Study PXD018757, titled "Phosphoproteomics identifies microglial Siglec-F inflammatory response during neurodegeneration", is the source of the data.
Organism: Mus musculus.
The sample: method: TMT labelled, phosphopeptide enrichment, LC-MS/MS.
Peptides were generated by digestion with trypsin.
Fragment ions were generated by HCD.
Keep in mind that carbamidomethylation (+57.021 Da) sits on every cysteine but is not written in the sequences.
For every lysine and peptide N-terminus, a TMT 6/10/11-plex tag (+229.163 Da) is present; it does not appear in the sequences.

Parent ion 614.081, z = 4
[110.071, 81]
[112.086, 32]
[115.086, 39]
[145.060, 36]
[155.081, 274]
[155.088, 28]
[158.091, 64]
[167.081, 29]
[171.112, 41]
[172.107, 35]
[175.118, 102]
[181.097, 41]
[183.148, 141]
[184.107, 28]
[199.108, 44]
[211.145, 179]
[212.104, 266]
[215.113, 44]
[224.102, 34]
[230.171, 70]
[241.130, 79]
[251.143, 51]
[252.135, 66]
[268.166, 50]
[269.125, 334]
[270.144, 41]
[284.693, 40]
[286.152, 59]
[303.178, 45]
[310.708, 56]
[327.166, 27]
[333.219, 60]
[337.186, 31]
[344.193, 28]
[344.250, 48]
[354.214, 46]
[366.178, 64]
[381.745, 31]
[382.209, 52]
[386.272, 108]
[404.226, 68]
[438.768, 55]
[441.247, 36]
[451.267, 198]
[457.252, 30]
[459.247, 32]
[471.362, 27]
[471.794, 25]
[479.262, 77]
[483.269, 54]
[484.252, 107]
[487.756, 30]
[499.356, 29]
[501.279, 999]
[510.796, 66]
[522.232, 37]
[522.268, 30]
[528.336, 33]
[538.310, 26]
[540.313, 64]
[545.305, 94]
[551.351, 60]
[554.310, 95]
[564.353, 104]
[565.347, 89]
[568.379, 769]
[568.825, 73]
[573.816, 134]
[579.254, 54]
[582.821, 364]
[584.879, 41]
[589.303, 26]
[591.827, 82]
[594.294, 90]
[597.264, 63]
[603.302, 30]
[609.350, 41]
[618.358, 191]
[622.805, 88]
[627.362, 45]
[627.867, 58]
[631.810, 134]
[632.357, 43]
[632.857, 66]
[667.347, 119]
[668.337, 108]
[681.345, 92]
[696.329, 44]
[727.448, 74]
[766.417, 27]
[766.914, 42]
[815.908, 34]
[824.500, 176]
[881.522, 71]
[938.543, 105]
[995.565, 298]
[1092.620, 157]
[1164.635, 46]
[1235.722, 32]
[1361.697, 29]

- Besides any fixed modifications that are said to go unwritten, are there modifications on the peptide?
  Affirmative: phosphorylation on S3.

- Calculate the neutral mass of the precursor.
  Computed: 2452.295 Da. Method: (m/z − 1.00728) × 4.

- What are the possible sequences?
  * RLS(+79.97)PPGGSGSGVPGGGPLLPTAGR, 99%

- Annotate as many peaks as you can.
    501.279 y5
  568.379 b3-H3PO4
  582.821 b11-H3PO4^2
  269.125 int PGGG
  995.565 y11
  155.081 int PG
  212.104 int PGG
  211.145 int PL
  824.500 y8
  1092.620 y12
  183.148 int PL-CO
  631.810 b11^2
  386.272 b1
  484.252 y5-NH3
  938.543 y10
  175.118 y1
  554.310 b10-H3PO4^2
  681.345 b12^2
  594.294 b10-H2O^2
  622.805 b11-H2O^2
  479.262 int PGGGPL
  727.448 y7
  881.522 y9
  230.171 tag ion
  404.226 y4
  510.796 b9-H3PO4^2
  252.135 int PPG
  632.857 b12-H3PO4^2+i
  158.091 y1-NH3
  366.178 int PGGGP
  333.219 b4-H3PO4^2
  286.152 y3-NH3
  438.768 b7-H3PO4^2
  483.269 y5-H2O
  382.209 b4^2
  251.143 y5^2
  268.166 int GPL
  1164.635 b11-H3PO4
  303.178 y3
  215.113 y2-NH3
  199.108 int PT
  632.357 b12-H3PO4^2
  766.914 b16-H3PO4^2+i
  270.144 int PTA
  181.097 int PT-H2O
  171.112 int PT-CO
  284.693 b3-H3PO4^2
  145.060 int GS
  112.086 R-NH3 immonium
  459.247 b6^2
  381.745 b5-H3PO4^2
  487.756 b7^2
  522.268 b8-H2O^2
  603.302 b10^2
  499.356 b2
  327.166 int PTAG
  471.362 a2
  766.417 b16-H3PO4^2

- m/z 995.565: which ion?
  The signal at m/z 995.565 corresponds to y11, namely the last 11 residues (GGGPLLPTAGR), charge 1+.

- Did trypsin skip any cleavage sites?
  Number missed: 1, directly after R1.

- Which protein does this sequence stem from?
  Neuroligin-2 (Nlgn2, Q69ZK9), residues 712 to 735.

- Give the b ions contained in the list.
  b1, b2, b4, b6, b7, b10, b11 and b12.